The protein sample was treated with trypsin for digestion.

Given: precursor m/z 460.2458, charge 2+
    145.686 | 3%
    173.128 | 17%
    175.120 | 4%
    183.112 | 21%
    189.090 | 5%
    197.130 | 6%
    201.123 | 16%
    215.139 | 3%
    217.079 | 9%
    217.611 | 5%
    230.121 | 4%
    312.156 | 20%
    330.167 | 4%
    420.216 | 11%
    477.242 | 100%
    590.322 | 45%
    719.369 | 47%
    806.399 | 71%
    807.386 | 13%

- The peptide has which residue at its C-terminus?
  Arginine [R].

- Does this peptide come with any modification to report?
  None.

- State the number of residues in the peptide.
  It contains 9 residues.

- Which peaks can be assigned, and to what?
  - 173.13: a2
- 175.12: y1
- 183.11: b2-18
- 201.12: b2
- 230.12: y5-18^2
- 312.16: b3-18
- 330.17: b3
- 420.22: y4
- 477.24: y5
- 590.32: y6
- 719.37: y7
- 806.40: y8

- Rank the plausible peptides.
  {"ISEIGGSTR": "confident"}

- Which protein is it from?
  Neutral ceramidase (PA0845, Q9I596), residues 653 to 661.